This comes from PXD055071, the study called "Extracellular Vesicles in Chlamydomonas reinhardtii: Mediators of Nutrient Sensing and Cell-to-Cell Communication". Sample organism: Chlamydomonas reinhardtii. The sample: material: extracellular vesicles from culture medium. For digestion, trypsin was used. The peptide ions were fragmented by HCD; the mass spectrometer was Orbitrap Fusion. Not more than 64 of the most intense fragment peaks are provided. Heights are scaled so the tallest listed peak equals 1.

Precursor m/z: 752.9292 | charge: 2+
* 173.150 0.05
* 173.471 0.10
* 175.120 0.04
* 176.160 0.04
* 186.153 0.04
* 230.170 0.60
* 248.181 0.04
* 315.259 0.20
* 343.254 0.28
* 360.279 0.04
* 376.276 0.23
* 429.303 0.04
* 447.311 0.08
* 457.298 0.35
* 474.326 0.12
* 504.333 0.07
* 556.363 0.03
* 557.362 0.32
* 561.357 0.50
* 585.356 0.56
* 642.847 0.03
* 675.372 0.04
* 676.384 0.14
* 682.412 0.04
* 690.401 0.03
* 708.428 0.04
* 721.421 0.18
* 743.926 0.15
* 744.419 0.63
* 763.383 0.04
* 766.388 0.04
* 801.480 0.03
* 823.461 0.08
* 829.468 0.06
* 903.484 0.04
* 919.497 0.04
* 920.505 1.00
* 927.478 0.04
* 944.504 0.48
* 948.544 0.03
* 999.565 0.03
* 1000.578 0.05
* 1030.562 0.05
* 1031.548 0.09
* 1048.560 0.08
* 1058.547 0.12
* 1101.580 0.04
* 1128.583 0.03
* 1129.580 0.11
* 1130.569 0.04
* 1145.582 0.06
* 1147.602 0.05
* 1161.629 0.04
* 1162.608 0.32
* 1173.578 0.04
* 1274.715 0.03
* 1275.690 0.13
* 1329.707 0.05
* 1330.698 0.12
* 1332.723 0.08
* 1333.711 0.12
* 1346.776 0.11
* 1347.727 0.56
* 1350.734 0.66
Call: (tmt)-LNQPFDNAK(tmt) [secure, 99%]
Intensity explained: 66% | Neutral mass: 1503.844 Da
Identified fragments:
* 173.150 0.05 (?)
* 173.471 0.10 (?)
* 175.120 0.04 (?)
* 176.160 0.04 (?)
* 186.153 0.04 (?)
* 230.170 0.60 (whole tag)
* 248.181 0.04 (?)
* 315.259 0.20 (a1)
* 343.254 0.28 (b1)
* 360.279 0.04 (?)
* 376.276 0.23 (y1)
* 429.303 0.04 (a2)
* 447.311 0.08 (y2)
* 457.298 0.35 (b2)
* 474.326 0.12 (?)
* 504.333 0.07 (?)
* 556.363 0.03 (?)
* 557.362 0.32 (a3)
* 561.357 0.50 (y3)
* 585.356 0.56 (b3)
* 642.847 0.03 (?)
* 675.372 0.04 (?)
* 676.384 0.14 (y4)
* 682.412 0.04 (b4)
* 690.401 0.03 (?)
* 708.428 0.04 (?)
* 721.421 0.18 (?)
* 743.926 0.15 (precursor-H2O++)
* 744.419 0.63 (precursor-NH3++)
* 763.383 0.04 (?)
* 766.388 0.04 (?)
* 801.480 0.03 (a5)
* 823.461 0.08 (?)
* 829.468 0.06 (b5)
* 903.484 0.04 (y6-NH3)
* 919.497 0.04 (?)
* 920.505 1.00 (y6)
* 927.478 0.04 (b6-NH3)
* 944.504 0.48 (b6)
* 948.544 0.03 (?)
* 999.565 0.03 (?)
* 1000.578 0.05 (?)
* 1030.562 0.05 (y7-H2O)
* 1031.548 0.09 (?)
* 1048.560 0.08 (y7)
* 1058.547 0.12 (b7)
* 1101.580 0.04 (?)
* 1128.583 0.03 (?)
* 1129.580 0.11 (b8)
* 1130.569 0.04 (?)
* 1145.582 0.06 (y8-NH3)
* 1147.602 0.05 (?)
* 1161.629 0.04 (?)
* 1162.608 0.32 (y8)
* 1173.578 0.04 (?)
* 1274.715 0.03 (?)
* 1275.690 0.13 (?)
* 1329.707 0.05 (?)
* 1330.698 0.12 (?)
* 1332.723 0.08 (?)
* 1333.711 0.12 (?)
* 1346.776 0.11 (?)
* 1347.727 0.56 (?)
* 1350.734 0.66 (?)